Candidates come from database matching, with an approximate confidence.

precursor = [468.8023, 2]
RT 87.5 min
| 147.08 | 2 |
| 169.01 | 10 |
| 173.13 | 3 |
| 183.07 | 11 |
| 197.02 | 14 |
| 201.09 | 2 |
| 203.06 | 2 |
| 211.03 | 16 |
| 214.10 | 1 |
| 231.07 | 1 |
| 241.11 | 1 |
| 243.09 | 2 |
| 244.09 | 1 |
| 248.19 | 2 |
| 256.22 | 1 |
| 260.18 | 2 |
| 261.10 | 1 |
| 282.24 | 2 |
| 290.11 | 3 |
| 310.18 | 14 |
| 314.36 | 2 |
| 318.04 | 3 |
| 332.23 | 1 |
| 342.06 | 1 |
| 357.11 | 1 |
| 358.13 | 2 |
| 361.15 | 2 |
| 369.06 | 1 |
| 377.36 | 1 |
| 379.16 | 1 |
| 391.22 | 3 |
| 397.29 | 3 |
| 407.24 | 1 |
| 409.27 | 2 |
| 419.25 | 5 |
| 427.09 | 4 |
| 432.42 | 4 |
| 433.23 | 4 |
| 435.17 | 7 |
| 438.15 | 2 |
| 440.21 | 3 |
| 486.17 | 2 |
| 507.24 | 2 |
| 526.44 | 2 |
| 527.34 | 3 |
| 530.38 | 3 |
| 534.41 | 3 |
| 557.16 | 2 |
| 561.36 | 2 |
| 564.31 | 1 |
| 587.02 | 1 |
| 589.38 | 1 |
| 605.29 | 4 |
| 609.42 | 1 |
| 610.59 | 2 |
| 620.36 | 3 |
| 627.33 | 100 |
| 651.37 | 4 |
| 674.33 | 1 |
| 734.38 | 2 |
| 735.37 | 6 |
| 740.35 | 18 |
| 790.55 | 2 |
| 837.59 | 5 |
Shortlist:
  VPLPAVNVK: 0.99
Modifications: none
Theoretical neutral mass: 935.5804 Da
Error: +10.3 ppm
Intensity explained: 54%
Cleavages seen: 5 of 8
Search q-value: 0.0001
Observed mass: 935.590 Da
Residues the ladder does not order: A5-V8
Identified fragments: a2 (169.01) | b2 (197.02) | b3 (310.18) | y8++ (419.25) | y5 (530.38) | y6 (627.33) | y7 (740.35) | b8 (790.55) | y8 (837.59)

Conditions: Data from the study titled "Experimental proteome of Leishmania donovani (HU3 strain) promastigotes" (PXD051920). Species: Leishmania donovani. Conditions of this sample: strain: HU3; material: promastigote cells; time: mid-logarithmic growth phase; medium: RPMI with 10% fetal bovine serum and hemin. The proteins were cleaved with trypsin. Instrument: LTQ Orbitrap Velos. Fragments were measured at unit resolution, so match them within 0.5 m/z.